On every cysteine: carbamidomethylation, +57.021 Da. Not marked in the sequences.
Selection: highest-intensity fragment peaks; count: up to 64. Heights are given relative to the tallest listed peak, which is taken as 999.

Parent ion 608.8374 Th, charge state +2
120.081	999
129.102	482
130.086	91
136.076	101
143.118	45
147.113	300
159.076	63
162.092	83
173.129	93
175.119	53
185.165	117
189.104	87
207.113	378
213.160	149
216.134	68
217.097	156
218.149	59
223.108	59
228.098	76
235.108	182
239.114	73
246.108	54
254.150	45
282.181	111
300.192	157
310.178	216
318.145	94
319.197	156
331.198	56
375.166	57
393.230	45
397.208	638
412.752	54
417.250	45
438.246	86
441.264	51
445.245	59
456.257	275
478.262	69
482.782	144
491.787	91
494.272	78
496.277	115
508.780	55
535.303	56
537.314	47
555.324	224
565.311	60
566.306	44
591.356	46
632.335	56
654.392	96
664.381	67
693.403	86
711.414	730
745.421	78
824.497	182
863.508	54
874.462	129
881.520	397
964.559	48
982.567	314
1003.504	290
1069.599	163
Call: FSTGLGVVHTAK
Probability correct: 0.99
Also possible: -
PTMs: none
Mass error: -0.8 ppm
Intensity explained: 66%
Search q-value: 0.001
Cleavage: one end was not made by the enzyme
Annotated peaks: 120.081 (F immonium), 711.414 (y7), 129.102 (y1-18), 881.520 (y9), 207.113 (a2), 982.567 (y10), 147.113 (y1), 456.257 (y4), 555.324 (y5), 235.108 (b2), 824.497 (y8), 1069.599 (y11), 217.097 (b2-18), 319.197 (y3), 482.782 (y10-18(2+)), 654.392 (y6), 318.145 (b3-18), 491.787 (y10(2+)), 130.086 (y1-17), 438.246 (y4-18), 693.403 (y7-18), 228.098 (STG-18 internal), 239.114 (HT internal), 159.076 (TG internal), 218.149 (y2), 375.166 (b4-18), 535.303 (y11(2+)), 412.752 (y8(2+)), 246.108 (STG internal), 863.508 (y9-18), 441.264 (y9(2+)), 964.559 (y10-18), 537.314 (y5-18)

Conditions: The sample: organism: Metallosphaera javensis; material: whole cells; treatment: none (host monoculture). The protease used was trypsin. How were the spectra acquired? On Orbitrap Exploris 480, using HCD.